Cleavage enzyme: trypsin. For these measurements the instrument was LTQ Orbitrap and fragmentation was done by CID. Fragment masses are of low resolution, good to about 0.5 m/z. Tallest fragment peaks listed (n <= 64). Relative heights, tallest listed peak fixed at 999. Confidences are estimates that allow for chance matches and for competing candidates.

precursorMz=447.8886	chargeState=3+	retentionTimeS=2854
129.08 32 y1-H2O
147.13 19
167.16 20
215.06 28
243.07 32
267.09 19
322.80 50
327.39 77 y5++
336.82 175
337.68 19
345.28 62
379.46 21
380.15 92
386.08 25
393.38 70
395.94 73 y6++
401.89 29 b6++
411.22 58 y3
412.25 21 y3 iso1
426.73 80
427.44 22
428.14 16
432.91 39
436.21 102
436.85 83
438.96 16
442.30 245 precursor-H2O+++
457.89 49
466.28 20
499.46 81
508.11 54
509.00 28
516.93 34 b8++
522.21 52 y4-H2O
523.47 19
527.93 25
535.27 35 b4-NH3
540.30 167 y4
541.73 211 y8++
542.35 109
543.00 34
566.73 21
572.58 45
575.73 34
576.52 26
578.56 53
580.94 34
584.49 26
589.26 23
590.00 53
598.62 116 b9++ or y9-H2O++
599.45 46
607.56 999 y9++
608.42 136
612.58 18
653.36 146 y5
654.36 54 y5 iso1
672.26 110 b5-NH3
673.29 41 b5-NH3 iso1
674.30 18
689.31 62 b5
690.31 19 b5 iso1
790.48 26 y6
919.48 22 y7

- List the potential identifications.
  {"KMYEHIETYK": "near certain"}

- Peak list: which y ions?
  y3, y4, y5, y6, y7, y8 and y9.

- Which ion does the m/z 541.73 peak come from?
  m/z 541.73 is due to y8++, that is, the last 8 residues (YEHIETYK), charge 2+.

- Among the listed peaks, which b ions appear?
  b5, b6 and b8.

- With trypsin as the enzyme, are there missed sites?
  No cut occurred after K1, so the count is 1.